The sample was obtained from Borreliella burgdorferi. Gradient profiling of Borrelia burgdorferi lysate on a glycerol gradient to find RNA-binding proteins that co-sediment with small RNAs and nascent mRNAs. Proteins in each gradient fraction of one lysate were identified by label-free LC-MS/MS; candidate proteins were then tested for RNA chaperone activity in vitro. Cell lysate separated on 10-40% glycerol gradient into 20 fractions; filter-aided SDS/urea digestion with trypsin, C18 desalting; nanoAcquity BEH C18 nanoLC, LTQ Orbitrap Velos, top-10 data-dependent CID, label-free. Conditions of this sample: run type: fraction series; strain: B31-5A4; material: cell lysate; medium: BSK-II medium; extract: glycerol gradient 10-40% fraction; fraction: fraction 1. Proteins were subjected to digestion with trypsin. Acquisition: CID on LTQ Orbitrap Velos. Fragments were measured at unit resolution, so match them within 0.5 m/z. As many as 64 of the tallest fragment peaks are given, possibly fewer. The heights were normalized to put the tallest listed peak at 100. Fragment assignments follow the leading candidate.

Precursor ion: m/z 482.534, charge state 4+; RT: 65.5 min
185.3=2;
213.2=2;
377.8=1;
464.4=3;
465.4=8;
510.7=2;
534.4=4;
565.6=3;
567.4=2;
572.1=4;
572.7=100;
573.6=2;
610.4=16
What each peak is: 185.3 a2; 213.2 b2; 534.4 y16^3; 565.6 y11^2; 567.4 b12-H2O^2; 572.7 y17^3; 610.4 y18^3
Best hit: VLDAVRGSPAANVGVKVFK
Estimated confidence: 90%
PTMs: none
Elemental formula: C87H147N25O24
Backbone bonds with an ion: 4 of 18
Order not shown by the fragments: A4-S8, P9-K19